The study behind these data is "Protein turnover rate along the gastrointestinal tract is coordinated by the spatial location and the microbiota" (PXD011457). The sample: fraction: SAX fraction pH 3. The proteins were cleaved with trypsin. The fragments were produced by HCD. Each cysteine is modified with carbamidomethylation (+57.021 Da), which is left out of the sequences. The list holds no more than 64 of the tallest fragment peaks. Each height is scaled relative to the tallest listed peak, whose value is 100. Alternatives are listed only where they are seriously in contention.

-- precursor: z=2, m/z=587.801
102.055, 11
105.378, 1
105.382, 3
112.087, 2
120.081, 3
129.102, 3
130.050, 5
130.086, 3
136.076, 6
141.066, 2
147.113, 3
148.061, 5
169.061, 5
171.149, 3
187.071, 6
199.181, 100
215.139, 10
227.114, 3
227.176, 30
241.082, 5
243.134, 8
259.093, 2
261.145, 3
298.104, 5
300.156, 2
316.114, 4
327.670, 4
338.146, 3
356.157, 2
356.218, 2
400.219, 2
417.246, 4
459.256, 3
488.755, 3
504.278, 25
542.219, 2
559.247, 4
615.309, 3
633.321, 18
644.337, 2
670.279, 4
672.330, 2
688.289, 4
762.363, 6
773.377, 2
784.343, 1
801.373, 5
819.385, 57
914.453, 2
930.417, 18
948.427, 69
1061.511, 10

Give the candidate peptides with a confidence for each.
LLEGEESRLE, 99%

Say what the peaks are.
148.061 -> y1 | 261.145 -> y2 | 417.246 -> y3 | 504.278 -> y4 | 633.321 -> y5 | 762.363 -> y6 | 819.385 -> y7 | 948.427 -> y8 | 1061.511 -> y9 | 227.176 -> b2 | 356.218 -> b3 | 914.453 -> b8 | 130.050 -> y1-H2O | 243.134 -> y2-H2O | 400.219 -> y3-NH3 | 615.309 -> y5-H2O | 801.373 -> y7-H2O | 930.417 -> y8-H2O | 199.181 -> a2 | 169.061 -> EG-H2O internal | 187.071 -> EG internal | 241.082 -> EE-H2O internal | 259.093 -> EE internal | 298.104 -> EGE-H2O internal | 300.156 -> LEG internal | 316.114 -> EGE internal | 102.055 -> immonium E | 112.087 -> immonium R-NH3

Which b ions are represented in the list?
b2, b3 and b8.